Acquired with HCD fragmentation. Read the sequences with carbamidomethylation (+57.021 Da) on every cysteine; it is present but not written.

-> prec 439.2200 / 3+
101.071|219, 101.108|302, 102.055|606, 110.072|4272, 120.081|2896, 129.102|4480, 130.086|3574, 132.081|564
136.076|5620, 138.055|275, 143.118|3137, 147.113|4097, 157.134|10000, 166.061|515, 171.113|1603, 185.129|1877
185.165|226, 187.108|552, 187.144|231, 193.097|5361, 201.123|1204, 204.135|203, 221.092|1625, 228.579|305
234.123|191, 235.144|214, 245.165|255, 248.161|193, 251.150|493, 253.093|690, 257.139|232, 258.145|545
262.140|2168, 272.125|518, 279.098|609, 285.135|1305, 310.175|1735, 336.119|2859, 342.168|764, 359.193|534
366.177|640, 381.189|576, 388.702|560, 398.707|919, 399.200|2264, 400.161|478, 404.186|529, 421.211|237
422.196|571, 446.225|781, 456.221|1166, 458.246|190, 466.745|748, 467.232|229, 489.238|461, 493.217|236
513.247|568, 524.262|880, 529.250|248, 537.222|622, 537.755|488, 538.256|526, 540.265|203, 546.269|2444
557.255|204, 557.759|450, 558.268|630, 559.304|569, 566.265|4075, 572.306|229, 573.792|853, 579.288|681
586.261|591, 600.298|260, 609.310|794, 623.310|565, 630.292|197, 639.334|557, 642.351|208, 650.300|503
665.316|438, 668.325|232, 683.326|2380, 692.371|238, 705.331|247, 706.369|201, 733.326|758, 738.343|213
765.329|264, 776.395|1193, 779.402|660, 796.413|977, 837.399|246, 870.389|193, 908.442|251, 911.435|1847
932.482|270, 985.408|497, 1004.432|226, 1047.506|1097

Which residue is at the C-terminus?
K, lysine.

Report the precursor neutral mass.
The m/z less the proton mass (1.00728), all multiplied by 3, is 1314.638 Da.

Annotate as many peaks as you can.
147.113 y1 +K; 262.140 y2 +D; 399.200 y3 +H; 546.269 y4 +F; 683.326 y5 +H; 342.168 y5^2; 796.413 y6 +I; 398.707 y6^2; 911.435 y7 +D; 456.221 y7^2; 537.755 y8^2 +Y; 566.265 y9^2 +G; 185.129 b2 +AL; 129.102 y1-H2O; 130.086 y1-NH3; 381.189 y3-H2O; 665.316 y5-H2O; 557.255 y9-H2O^2; 557.759 y9-NH3^2; 157.134 a2; 143.118 internal LG-CO; 171.113 internal LG; 193.097 internal GY-CO; 221.092 internal GY; 251.150 internal IH; 253.093 internal HD; 257.139 internal HF-CO; 279.098 internal YD; 285.135 internal HF; 336.119 internal GYD; 366.177 internal DIH; 400.161 internal FHD; 422.196 internal HFH; 513.247 internal DIHF; 537.222 internal HFHD; 101.108 K immonium; 110.072 H immonium; 120.081 F immonium; 136.076 Y immonium; 538.256 y8^2+i

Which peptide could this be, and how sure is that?
1) ALGYDIHFHDK - almost certain, 99%

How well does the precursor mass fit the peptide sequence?
Theory gives m/z 439.2192; the error is then +1.9 ppm.

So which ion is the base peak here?
The ion a2 gives the peak at m/z 157.134; it corresponds to the first 2 residues (AL), charge 1+, minus CO.